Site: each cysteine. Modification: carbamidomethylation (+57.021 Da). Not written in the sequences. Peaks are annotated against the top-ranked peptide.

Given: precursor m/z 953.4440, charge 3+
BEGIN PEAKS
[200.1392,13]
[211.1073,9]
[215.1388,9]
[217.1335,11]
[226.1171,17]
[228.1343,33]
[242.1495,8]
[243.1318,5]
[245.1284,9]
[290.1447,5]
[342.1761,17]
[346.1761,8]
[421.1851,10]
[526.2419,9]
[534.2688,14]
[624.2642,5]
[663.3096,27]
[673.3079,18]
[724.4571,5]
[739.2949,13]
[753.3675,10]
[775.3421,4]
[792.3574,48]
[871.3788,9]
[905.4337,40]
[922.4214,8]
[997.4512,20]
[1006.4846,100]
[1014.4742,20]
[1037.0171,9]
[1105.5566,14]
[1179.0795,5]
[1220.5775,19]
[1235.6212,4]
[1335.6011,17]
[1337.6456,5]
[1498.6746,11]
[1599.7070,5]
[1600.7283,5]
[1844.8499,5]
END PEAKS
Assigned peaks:
  1006.4846 y(8)
  792.3574 y(6)
  905.4337 y(7)
  228.1343 b(2)
  663.3096 y(5)
  997.4512 b(8)-NH3
  1014.4742 b(8)
  1220.5775 y(10)
  673.3079 internal PQWNF
  1335.6011 y(11)
  226.1171 internal PQ
  342.1761 b(3)
  534.2688 y(4)
  1105.5566 y(9)
  200.1392 a(2)
  739.2949 internal PFTYDD
  1498.6746 y(12)
  217.1335 internal FP-CO
  421.1851 y(3)
  753.3675 b(6)
  215.1388 internal TL
  211.1073 b(2)-NH3
  245.1284 internal FP
  526.2419 internal NPQW
  346.1761 internal PFT
  922.4214 y(15) 2+
  243.1318 internal LE
  290.1447 y(2)
  624.2642 internal PFTYD
  1599.7070 y(13)
Best match: NLNPQWNFPFTYDDVTLEELMDR with an M+1 precursor (confidence 99%)
PTMs: none; Chemical formula: C129H185N31O41S; Monoisotopic mass: 2856.3065 Da; Backbone bonds with an ion: 16 of 22; Protein's organism: Nematostella vectensis; Observed mass: 2857.310 Da (M+1 peak); Order taken from the database: N1-L2, P4-W6, N7-F8, P9-F10, D22-R23

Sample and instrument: The sample is from Nematostella vectensis. Proteolysis: trypsin. The data come from Q Exactive. Processing: isotope clusters collapsed and converted to charge 1; other peaks left as measured.